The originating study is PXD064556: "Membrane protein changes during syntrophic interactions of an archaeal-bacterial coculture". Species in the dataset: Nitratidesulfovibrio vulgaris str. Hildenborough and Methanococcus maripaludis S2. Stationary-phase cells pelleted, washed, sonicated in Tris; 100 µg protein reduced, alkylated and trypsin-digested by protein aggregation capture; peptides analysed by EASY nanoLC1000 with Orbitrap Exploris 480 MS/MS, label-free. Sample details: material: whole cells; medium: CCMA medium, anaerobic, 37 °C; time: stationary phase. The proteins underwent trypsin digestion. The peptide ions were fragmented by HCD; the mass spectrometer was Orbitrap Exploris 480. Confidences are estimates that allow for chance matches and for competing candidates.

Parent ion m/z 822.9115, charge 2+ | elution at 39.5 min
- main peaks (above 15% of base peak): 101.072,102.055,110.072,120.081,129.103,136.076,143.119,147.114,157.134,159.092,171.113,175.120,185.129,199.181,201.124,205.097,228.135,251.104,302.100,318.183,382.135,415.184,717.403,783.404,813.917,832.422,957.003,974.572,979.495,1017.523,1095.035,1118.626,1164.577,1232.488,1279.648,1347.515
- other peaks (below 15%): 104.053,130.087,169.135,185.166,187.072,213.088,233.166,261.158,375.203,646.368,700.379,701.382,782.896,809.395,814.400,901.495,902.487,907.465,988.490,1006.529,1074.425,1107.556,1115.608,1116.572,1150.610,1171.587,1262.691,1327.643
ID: GFLYGQFMLTADGPK (near certain)
Chemical formula: C77H113N17O21S; Intensity explained: 32%; Backbone bonds with an ion: 8 of 14; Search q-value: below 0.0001; Protein's organism: Methanococcus maripaludis; Observed mass: 1643.808 Da
Fragment assignments: 101.07 [Imm-Q] | 104.05 [Imm-M] | 120.08 [Imm-F] | 129.10 [y1-H2O] | 130.09 [y1-NH3] | 136.08 [Imm-Y] | 147.11 [y1] | 205.10 [b2] | 318.18 [b3] | 701.38 [y7] | 814.40 [parent-NH3^2] | 832.42 [y8] | 979.50 [y9] | 1107.56 [y10] | 1164.58 [y11] | 1327.64 [y12]
Probably mixed in: DADLIGSPYQLVLGGK/2 at m/z 823.44, with 187.07 [b2] | 261.16 [y3] | 302.10 [b3] | 415.18 [b4] | 974.57 [y9] | 1118.63 [y11]